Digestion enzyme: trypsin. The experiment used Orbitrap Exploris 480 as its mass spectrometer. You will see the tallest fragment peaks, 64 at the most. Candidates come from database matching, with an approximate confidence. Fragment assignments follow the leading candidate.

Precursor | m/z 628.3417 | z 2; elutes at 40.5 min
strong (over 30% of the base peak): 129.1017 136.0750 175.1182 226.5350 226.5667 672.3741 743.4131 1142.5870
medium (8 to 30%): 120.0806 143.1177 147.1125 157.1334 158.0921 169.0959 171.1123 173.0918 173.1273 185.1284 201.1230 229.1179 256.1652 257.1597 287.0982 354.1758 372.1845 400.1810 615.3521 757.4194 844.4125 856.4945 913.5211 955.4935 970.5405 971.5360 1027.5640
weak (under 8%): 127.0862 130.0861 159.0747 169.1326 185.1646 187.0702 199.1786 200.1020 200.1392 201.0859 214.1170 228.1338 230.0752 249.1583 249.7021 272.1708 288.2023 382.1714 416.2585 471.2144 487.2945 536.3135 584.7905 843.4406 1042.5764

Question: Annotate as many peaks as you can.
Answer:
mz,ion
175.1182,y(1)
288.2023,y(2)
416.2585,y(4)
487.2945,y(5)
615.3521,y(6)
672.3741,y(7)
743.4131,y(8)
856.4945,y(9)
913.5211,y(10)
970.5405,y(11)
1027.5640,y(12)
1142.5870,y(13)
229.1179,b(2)
400.1810,b(5)
158.0921,y(1)-17
382.1714,b(5)-18
201.1230,a(2)
372.1845,a(5)
143.1177,internal GI-28
157.1334,internal IA-28
171.1123,internal GI
185.1284,internal IA
200.1020,internal QA
228.1338,internal GGI
230.0752,internal DGG
287.0982,internal DGGG
971.5360,y(11) M+1

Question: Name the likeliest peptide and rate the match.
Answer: IDGGGIAGQAGALR, confident